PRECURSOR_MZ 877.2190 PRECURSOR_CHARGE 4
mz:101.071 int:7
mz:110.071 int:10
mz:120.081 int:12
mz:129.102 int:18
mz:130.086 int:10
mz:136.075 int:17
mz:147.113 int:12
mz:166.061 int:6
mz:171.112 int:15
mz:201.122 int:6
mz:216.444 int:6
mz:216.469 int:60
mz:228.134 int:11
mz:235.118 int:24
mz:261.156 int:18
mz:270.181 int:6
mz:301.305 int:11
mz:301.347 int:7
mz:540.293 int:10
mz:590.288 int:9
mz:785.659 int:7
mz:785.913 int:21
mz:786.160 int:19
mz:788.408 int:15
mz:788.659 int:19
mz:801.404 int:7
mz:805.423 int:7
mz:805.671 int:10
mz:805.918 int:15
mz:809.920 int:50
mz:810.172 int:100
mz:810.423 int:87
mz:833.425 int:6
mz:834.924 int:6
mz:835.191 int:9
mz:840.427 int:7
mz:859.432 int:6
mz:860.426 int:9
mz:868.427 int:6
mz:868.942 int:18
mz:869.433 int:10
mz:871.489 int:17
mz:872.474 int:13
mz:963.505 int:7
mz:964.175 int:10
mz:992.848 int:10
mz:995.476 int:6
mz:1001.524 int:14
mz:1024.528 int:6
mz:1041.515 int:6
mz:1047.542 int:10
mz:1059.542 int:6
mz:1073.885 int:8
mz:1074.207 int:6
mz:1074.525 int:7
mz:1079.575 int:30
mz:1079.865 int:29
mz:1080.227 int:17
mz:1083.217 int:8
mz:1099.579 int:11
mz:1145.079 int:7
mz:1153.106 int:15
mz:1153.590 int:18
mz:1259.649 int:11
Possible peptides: {"GLVPHNGSLINVGSLLQRAEQQDSGRLYLENK": "high"}
Mods: none
Formula: C151H249N47O49
Theoretical neutral mass: 3504.8437 Da
Error: +0.9 ppm
Explained intensity: 45%
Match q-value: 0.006
From protein: Cell cycle and apoptosis regulator protein 2 (Ccar2, Q8VDP4)
Protein's organism: Mus musculus
Precursor neutral mass: 3504.847 Da
Interpreted peaks:
101.07	imm Q
110.07	imm H
129.10	y(1)-H2O
130.09	y(1)-NH3
136.08	imm Y
147.11	y(1)
171.11	b(2)
261.16	y(2)
270.18	b(3)
540.29	y(9) 2+
809.92	y(29) 4+
810.17	y(29) 4+ isotope
810.42	y(29) 4+ 2nd isotope
963.51	y(26) 3+
1001.52	y(27) 3+
1024.53	y(17) 2+
1079.58	y(9)
1153.11	y(20) 2+
1259.65	y(22) 2+

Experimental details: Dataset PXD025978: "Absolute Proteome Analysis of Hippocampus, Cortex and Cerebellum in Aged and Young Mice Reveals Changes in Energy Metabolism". Sample origin: Mus musculus. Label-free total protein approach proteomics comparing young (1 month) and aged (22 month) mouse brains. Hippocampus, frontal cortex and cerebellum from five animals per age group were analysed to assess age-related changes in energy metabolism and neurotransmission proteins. Proteolytic enzyme: trypsin. Fragmentation was carried out by HCD, with Q Exactive HF as the instrument.